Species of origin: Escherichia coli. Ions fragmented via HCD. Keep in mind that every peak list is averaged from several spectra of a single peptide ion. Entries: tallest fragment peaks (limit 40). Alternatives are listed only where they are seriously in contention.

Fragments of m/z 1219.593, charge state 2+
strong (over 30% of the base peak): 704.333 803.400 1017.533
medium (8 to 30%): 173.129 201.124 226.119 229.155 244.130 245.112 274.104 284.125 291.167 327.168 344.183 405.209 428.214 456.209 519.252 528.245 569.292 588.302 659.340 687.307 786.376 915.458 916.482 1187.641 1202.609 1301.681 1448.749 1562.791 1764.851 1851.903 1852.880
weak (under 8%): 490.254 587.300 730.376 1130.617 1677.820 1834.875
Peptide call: SISGEISSDNFNGLTIVGQNNSGK, 99%
Molecular formula: C101H164N30O40
Calculated monoisotopic mass: 2437.1721 Da
Matched intensity: 68%
Order not fixed by the main ion series: S1-I2, S3-I6, G18-Q19, S22-K24
Fragment ions: 173.129 a_2 | 201.124 b_2 | 274.104 int. SGE | 291.167 y_3 | 327.168 b_4-H2O | 405.209 y_4 | 456.209 b_5-H2O | 519.252 y_5 | 569.292 b_6-H2O | 587.300 b_6 | 687.307 y_7-NH3 | 704.333 y_7 | 786.376 y_8-NH3 | 803.400 y_8 | 916.482 y_9 | 1017.533 y_10 | 1130.617 y_11 | 1187.641 y_12 | 1301.681 y_13 | 1448.749 y_14 | 1562.791 y_15 | 1677.820 y_16 | 1764.851 y_17